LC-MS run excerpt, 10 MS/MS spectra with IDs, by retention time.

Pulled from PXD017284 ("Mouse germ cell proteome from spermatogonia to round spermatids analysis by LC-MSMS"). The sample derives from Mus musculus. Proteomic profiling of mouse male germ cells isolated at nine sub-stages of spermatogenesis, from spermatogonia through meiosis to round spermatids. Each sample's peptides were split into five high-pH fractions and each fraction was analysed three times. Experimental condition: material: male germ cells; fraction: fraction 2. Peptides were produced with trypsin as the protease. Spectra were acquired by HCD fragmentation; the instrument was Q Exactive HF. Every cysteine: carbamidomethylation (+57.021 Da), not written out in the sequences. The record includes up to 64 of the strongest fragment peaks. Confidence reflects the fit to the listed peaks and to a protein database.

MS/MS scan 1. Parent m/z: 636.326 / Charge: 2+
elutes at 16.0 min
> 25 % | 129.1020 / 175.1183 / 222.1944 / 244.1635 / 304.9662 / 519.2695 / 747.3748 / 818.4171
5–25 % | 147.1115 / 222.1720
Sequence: KSTHAVELACR - highly likely, 90%
Fragment annotation:
m/z 175.1183: y_1
m/z 519.2695: y_4
m/z 747.3748: y_6
m/z 818.4171: y_7

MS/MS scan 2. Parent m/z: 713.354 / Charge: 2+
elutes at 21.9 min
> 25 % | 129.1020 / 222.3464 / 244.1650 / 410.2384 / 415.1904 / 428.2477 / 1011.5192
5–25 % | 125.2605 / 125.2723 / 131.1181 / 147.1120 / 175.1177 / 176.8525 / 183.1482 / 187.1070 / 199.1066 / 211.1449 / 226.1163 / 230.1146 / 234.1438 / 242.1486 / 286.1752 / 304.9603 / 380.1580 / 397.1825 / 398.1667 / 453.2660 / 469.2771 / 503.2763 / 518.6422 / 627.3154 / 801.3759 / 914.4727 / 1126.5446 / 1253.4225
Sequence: GNKDPLSSPGGPGSR - highly likely, 90%
Fragment annotation:
m/z 175.1177: y_1
m/z 397.1825: b_4-H2O
m/z 398.1667: b_4-NH3
m/z 415.1904: b_4
m/z 627.3154: y_7
m/z 801.3759: y_9
m/z 914.4727: y_10
m/z 1011.5192: y_11
m/z 1126.5446: y_12

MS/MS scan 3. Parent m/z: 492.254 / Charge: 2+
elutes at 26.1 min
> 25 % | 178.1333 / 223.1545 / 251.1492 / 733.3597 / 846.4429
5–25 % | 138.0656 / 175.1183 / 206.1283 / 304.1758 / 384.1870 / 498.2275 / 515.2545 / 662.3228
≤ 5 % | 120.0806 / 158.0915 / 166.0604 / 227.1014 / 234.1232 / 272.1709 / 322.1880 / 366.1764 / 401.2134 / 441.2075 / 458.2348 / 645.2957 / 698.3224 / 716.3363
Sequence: HIAFGGPER - almost certain, 99%
Fragment annotation:
m/z 120.0806: imm. F
m/z 158.0915: y_1-NH3
m/z 175.1183: y_1
m/z 223.1545: a_2
m/z 227.1014: int. PE
m/z 251.1492: b_2
m/z 304.1758: b_3-H2O
m/z 322.1880: b_3
m/z 384.1870: y_3-NH3
m/z 401.2134: y_3
m/z 441.2075: y_4-NH3
m/z 458.2348: y_4
m/z 498.2275: y_5-NH3
m/z 515.2545: y_5
m/z 645.2957: y_6-NH3
m/z 662.3228: y_6
m/z 716.3363: y_7-NH3
m/z 733.3597: y_7
m/z 846.4429: y_8

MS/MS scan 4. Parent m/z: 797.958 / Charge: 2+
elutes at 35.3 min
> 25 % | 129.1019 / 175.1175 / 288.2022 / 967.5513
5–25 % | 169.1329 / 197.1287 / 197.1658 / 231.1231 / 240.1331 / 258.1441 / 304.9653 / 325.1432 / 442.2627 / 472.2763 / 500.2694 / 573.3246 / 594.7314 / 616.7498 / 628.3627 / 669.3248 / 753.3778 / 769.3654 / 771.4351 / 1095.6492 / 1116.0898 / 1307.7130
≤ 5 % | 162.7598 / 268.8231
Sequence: KEEIKPVPVTADIR - highly likely, 90%
Fragment annotation:
m/z 169.1329: int. PV-CO
m/z 175.1175: y_1
m/z 197.1287: int. PV
m/z 240.1331: b_2-H2O
m/z 258.1441: b_2
m/z 288.2022: y_2
m/z 472.2763: a_4
m/z 500.2694: b_4
m/z 628.3627: b_5
m/z 771.4351: y_7
m/z 967.5513: y_9
m/z 1095.6492: y_10
m/z 1307.7130: b_12

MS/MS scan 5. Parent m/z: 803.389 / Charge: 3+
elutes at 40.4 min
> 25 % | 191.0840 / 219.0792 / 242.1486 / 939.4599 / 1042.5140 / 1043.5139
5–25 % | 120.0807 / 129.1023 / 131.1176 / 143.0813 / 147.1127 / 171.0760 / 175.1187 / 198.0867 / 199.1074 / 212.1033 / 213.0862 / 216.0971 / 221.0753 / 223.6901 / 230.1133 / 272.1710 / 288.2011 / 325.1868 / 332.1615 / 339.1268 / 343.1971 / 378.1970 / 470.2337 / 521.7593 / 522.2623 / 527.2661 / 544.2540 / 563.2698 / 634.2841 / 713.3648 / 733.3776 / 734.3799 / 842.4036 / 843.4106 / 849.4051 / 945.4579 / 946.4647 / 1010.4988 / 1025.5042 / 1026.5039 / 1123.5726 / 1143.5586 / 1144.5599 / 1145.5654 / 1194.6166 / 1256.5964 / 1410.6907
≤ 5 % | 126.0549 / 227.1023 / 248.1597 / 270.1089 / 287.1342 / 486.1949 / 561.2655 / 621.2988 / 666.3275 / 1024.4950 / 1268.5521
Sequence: QSASFGSPVHSEALAPESVSHQR - almost certain, 99%
Fragment annotation:
m/z 120.0807: imm. F
m/z 175.1187: y_1
m/z 198.0867: b_2-H2O
m/z 216.0971: b_2
m/z 270.1089: b_3-NH3
m/z 287.1342: b_3
m/z 470.2337: y_8^2+
m/z 527.2661: y_4
m/z 621.2988: int. PVHSEA
m/z 634.2841: b_13-H2O^2+
m/z 713.3648: y_6
m/z 842.4036: y_7
m/z 843.4106: y_7 isotope
m/z 939.4599: y_8
m/z 1010.4988: y_9
m/z 1123.5726: y_10
m/z 1194.6166: y_11
m/z 1268.5521: b_13-NH3
m/z 1410.6907: y_13
Looks chimeric with: SMLQTPPDQNLSGSK (2+, m/z 801.89): y_1 147.1127, b_2 219.0792, b_3 332.1615, y_4 378.1970, b_5 561.2655, y_7 733.3776, y_9 945.4579, y_10 1042.5140, y_11 1143.5586

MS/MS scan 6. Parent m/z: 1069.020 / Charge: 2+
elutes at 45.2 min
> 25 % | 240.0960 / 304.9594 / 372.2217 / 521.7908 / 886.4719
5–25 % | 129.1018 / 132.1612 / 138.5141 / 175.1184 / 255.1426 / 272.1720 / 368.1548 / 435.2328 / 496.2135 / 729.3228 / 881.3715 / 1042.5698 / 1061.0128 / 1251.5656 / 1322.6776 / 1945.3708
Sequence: (pyro)-QQQQQQEVDRPGPLSYPR - almost certain, 99%
Fragment annotation:
m/z 175.1184: y_1
m/z 240.0960: b_2
m/z 255.1426: y_2-NH3
m/z 272.1720: y_2
m/z 368.1548: b_3
m/z 435.2328: y_3
m/z 496.2135: b_4
m/z 521.7908: y_9^2+
m/z 881.3715: b_7
m/z 886.4719: y_8
m/z 1042.5698: y_9
m/z 1251.5656: b_10

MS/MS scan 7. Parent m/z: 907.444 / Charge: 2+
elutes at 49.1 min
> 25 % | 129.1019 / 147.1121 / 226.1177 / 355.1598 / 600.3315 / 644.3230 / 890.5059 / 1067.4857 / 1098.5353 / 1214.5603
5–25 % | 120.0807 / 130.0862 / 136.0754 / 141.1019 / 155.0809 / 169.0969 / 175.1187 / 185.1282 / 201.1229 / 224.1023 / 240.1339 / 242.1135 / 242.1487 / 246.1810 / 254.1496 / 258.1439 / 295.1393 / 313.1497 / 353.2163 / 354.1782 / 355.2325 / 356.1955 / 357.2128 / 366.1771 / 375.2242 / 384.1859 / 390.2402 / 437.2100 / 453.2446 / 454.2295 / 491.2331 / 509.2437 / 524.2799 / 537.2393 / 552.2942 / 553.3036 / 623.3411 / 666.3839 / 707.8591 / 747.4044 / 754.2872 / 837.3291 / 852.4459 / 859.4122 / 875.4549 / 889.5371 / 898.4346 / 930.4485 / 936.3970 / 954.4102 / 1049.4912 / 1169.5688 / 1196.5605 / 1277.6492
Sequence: EVGGGHGCTVLFPQEVK - almost certain, 99%
Fragment annotation:
m/z 120.0807: imm. F
m/z 129.1019: y_1-H2O
m/z 130.0862: y_1-NH3
m/z 147.1121: y_1
m/z 201.1229: a_2
m/z 246.1810: y_2
m/z 258.1439: a_3
m/z 355.1598: int. PQE
m/z 357.2128: y_3-H2O
m/z 375.2242: y_3
m/z 454.2295: int. PQEV
m/z 509.2437: a_6
m/z 537.2393: b_6
m/z 600.3315: y_5
m/z 707.8591: y_12^2+
m/z 747.4044: y_6
m/z 754.2872: b_8
m/z 837.3291: b_9-H2O
m/z 898.4346: parent-H2O^2+
m/z 936.3970: b_10-H2O
m/z 954.4102: b_10
m/z 1049.4912: b_11-H2O
m/z 1067.4857: b_11
m/z 1196.5605: b_12-H2O
m/z 1214.5603: b_12
m/z 1277.6492: y_11

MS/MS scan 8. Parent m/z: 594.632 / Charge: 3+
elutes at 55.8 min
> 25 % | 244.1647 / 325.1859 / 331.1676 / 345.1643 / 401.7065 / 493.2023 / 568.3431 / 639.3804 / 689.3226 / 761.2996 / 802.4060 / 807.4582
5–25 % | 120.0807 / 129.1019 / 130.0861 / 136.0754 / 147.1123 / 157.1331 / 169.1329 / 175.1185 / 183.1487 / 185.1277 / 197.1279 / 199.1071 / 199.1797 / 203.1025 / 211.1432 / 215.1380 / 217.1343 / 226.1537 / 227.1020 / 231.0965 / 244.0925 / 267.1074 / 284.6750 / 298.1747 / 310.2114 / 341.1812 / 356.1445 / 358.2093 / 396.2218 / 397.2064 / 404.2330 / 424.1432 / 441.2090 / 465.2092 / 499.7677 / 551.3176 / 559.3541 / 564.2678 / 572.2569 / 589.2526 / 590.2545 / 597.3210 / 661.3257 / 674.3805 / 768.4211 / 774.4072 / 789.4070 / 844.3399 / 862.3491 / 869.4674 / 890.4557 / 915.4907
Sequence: RSTEDGDTLPLSLSYK - highly likely, 90%
Fragment annotation:
m/z 129.1019: y_1-H2O
m/z 130.0861: y_1-NH3
m/z 136.0754: imm. Y
m/z 147.1123: y_1
m/z 199.1071: y_3^2+
m/z 397.2064: y_3
m/z 404.2330: y_7^2+
m/z 589.2526: b_5
m/z 597.3210: y_5
m/z 761.2996: b_7
m/z 807.4582: y_7
m/z 844.3399: b_8-H2O
m/z 862.3491: b_8

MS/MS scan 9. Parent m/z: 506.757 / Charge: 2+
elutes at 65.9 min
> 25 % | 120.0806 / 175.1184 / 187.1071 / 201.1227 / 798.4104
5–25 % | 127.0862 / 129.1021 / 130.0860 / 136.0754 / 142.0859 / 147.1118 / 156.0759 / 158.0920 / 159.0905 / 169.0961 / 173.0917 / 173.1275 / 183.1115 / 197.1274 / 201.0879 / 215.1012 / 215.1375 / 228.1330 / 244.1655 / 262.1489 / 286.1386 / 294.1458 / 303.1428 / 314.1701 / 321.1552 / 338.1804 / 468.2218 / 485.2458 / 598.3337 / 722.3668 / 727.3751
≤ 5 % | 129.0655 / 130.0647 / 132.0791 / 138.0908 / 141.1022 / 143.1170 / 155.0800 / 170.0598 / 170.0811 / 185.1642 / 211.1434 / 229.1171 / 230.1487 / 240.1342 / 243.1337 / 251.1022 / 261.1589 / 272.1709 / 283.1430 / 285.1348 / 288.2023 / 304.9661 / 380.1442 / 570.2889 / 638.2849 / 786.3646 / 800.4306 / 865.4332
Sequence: DVAELFYR - almost certain, 99%
Fragment annotation:
m/z 120.0806: imm. F
m/z 136.0754: imm. Y
m/z 158.0920: y_1-NH3
m/z 173.0917: int. AE-CO
m/z 175.1184: y_1
m/z 187.1071: a_2
m/z 201.0879: int. AE
m/z 215.1012: b_2
m/z 215.1375: int. EL-CO
m/z 243.1337: int. EL
m/z 261.1589: int. LF
m/z 286.1386: b_3
m/z 314.1701: int. AEL
m/z 321.1552: y_2-NH3
m/z 338.1804: y_2
m/z 468.2218: y_3-NH3
m/z 485.2458: y_3
m/z 598.3337: y_4
m/z 727.3751: y_5
m/z 798.4104: y_6

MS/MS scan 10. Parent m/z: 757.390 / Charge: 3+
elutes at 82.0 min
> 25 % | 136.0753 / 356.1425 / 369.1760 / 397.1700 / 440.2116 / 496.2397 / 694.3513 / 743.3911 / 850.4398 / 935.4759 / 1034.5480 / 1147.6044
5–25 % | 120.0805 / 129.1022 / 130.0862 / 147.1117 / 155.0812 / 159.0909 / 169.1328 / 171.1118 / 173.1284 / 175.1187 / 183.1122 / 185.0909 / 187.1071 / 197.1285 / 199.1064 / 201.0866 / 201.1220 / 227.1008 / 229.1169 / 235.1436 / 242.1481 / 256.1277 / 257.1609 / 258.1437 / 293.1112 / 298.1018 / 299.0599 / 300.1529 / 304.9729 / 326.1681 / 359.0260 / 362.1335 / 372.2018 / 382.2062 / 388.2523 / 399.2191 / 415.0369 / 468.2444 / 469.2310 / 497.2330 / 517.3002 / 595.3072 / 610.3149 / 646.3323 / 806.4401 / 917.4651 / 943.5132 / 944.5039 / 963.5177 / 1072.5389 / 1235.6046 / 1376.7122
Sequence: (pyro)-QADVVVAEVTQPSLGVGYELGR - highly likely, 90%
Fragment annotation:
m/z 136.0753: imm. Y
m/z 155.0812: a_2
m/z 175.1187: y_1
m/z 258.1437: int. SLG
m/z 298.1018: b_3
m/z 300.1529: int. VAE
m/z 369.1760: a_4
m/z 397.1700: b_4
m/z 468.2444: a_5
m/z 496.2397: b_5
m/z 595.3072: b_6
m/z 694.3513: y_6
m/z 850.4398: y_8
m/z 963.5177: y_9
m/z 1147.6044: y_11
m/z 1376.7122: y_13
Looks chimeric with: LGPGGLDPVEVYESLPEELQK (3+, m/z 757.06): y_1 147.1117, b_2 171.1118, b_5 382.2062, y_3 388.2523, y_4 517.3002, b_7 610.3149, y_6 743.3911, b_9 806.4401, b_10 935.4759, y_8 943.5132, b_11 1034.5480, y_10 1235.6046